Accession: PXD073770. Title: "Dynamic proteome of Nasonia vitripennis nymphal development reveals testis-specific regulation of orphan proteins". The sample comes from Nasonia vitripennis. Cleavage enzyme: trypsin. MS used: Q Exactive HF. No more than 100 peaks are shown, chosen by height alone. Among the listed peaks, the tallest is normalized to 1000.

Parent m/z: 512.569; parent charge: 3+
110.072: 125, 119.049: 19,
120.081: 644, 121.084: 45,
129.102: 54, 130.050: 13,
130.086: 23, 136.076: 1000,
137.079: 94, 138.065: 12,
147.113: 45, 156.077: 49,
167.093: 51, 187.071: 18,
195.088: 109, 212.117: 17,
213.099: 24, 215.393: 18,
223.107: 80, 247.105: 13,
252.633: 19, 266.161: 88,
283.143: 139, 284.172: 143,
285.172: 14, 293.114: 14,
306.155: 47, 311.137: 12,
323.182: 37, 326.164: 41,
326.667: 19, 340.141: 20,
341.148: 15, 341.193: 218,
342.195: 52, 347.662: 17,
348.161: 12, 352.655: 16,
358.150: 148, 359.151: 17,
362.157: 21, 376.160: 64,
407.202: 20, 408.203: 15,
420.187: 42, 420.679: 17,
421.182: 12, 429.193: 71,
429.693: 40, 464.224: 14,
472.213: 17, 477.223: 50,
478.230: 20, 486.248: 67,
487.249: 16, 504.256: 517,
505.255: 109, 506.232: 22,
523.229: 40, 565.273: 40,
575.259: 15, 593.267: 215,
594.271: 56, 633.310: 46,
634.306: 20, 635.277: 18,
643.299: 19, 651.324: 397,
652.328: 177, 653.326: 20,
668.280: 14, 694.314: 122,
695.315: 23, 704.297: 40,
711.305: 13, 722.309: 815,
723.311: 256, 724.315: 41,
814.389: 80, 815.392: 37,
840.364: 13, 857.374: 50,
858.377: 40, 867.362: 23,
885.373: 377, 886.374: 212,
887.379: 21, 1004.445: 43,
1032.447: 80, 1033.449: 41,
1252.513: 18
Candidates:
* SYRGEEYFYGHK, high, 99%
Modified residues: none; Elemental formula: C71H94N18O21; Monoisotopic mass: 1534.6841 Da; Intensity explained: 90%; Backbone bonds with an ion: 10 of 11; Species: Nasonia vitripennis; Residues the ladder does not order: S1-Y2
Fragment assignments: 110.072 immonium H, 120.081 immonium F, 121.084 immonium F M+1, 129.102 y1-H2O, 130.086 y1-NH3, 136.076 immonium Y, 137.079 immonium Y M+1, 147.113 y1, 167.093 internal GH-CO, 187.071 internal GE, 195.088 internal GH, 223.107 a2, 252.633 y4^2+, 266.161 y2-H2O, 283.143 internal YF-CO, 284.172 y2, 293.114 internal EY, 311.137 internal YF, 323.182 y3-H2O, 326.164 y5^2+, 326.667 y5^2+ M+1, 341.193 y3, 342.195 y3 M+1, 352.655 b6-H2O^2+, 358.150 internal YGH, 359.151 internal YGH M+1, 407.202 b3, 464.224 b4, 472.213 y7^2+, 486.248 y4-H2O, 487.249 y4-H2O M+1, 504.256 y4, 505.255 y4 M+1, 506.232 internal YRGE, 565.273 a5, 575.259 b5-H2O, 593.267 b5, 594.271 b5 M+1, 643.299 y10^2+, 651.324 y5, 652.328 y5 M+1, 653.326 y5 M+2, 694.314 a6, 695.315 a6 M+1, 704.297 b6-H2O, 722.309 b6, 723.311 b6 M+1, 724.315 b6 M+2, 814.389 y6, 815.392 y6 M+1, 857.374 a7, 858.377 a7 M+1, 867.362 b7-H2O, 885.373 b7, 886.374 b7 M+1, 887.379 b7 M+2, 1004.445 a8, 1032.447 b8, 1033.449 b8 M+1, 1252.513 b10